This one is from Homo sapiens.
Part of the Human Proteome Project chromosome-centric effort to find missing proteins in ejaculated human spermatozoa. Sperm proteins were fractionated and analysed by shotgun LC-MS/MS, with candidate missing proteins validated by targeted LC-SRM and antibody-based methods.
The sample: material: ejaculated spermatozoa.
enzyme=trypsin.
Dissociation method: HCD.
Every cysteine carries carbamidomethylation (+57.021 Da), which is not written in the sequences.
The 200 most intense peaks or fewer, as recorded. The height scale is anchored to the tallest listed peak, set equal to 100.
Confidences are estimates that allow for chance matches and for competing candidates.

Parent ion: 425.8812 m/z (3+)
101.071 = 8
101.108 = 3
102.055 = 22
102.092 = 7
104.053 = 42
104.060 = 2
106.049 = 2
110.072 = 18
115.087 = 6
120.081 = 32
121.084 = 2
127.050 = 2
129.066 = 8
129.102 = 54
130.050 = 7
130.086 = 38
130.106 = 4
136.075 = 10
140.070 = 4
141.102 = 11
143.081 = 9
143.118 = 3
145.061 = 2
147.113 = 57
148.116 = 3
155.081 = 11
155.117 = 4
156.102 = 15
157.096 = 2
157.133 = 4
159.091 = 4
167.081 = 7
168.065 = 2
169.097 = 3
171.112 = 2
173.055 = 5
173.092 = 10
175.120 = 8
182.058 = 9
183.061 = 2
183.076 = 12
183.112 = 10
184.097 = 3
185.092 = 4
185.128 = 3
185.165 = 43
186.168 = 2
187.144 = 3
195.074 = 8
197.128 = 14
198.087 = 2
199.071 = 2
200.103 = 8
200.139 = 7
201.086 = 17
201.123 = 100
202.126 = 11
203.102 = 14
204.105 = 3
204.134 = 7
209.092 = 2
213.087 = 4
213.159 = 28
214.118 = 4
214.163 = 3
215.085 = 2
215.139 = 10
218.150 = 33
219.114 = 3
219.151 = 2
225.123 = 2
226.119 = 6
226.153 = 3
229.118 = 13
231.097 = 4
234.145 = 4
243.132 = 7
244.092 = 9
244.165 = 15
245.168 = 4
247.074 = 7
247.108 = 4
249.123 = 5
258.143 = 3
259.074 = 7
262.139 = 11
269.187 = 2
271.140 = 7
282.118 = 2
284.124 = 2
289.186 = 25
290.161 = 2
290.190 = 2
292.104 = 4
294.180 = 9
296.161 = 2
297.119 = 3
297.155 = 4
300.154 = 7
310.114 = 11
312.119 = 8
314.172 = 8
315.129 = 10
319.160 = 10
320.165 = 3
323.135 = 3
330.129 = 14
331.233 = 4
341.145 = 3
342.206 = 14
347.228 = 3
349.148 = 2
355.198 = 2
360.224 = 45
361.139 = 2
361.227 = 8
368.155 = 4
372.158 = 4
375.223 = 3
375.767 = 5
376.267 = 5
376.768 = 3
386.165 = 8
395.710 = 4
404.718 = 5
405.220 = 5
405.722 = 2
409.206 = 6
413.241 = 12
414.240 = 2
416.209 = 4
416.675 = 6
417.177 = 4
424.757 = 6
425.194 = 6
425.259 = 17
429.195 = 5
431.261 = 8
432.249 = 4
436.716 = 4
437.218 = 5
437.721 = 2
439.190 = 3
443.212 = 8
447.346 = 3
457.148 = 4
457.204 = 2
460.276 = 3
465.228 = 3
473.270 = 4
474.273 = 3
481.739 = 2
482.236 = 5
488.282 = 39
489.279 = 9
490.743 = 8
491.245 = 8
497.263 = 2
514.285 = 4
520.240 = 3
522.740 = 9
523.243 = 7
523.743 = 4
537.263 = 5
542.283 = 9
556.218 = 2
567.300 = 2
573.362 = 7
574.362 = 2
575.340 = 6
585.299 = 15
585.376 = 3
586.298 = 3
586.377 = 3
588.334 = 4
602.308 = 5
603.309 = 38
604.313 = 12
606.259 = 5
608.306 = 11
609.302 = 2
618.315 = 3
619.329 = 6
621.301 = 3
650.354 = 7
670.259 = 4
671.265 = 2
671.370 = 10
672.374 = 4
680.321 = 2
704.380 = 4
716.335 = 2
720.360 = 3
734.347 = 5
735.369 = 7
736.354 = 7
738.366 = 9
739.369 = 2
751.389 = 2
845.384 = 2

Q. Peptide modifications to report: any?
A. No, none.

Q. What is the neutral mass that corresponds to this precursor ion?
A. 1274.622 Da, from (m/z − 1.00728) × 3.

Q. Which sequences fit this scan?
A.
  LVEAEMDGAAAAK - confident, 99%

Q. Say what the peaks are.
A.
147.113	y1
218.150	y2
289.186	y3
360.224	y4
431.261	y5
488.282	y6
603.309	y7
734.347	y8
213.159	b2
342.206	b3
413.241	b4
542.283	b5
129.102	y1-H2O
130.086	y1-NH3
200.139	y2-H2O
201.123	y2-NH3
585.299	y7-H2O
716.335	y8-H2O
185.165	a2
514.285	a5
101.071	int GA-CO
115.087	int AA-CO
129.066	int GA
143.081	int AA
145.061	int DG-CO
173.055	int DG
173.092	int EA-CO
183.076	int EA-H2O
200.103	int GAA
201.086	int EA
214.118	int AAA
229.118	int VE
244.092	int DGA
247.074	int MD
271.140	int GAAA
300.154	int VEA
312.119	int EAE-H2O
315.129	int DGAA
330.129	int EAE
429.195	int VEAE
101.108	imm. K
102.055	imm. E
104.053	imm. M
130.106	y1-H2O 13C
148.116	y1 13C
186.168	a2 13C
202.126	y2-NH3 13C
214.163	b2 13C
219.151	y2 13C
290.190	y3 13C
361.227	y4 13C
414.240	b4 13C
586.298	y7-H2O 13C
604.313	y7 13C

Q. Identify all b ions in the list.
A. b2, b3, b4 and b5.

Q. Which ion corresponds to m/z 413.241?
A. The annotation at m/z 413.241 is b4, which stands for the first 4 residues (LVEA), charge 1+.

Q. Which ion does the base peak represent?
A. The signal at m/z 201.123 corresponds to y2-NH3, namely the last 2 residues (AK), charge 1+ after loss of ammonia.

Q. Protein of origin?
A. Outer dense fiber protein 2 (ODF2, Q5BJF6), residues 211 to 223.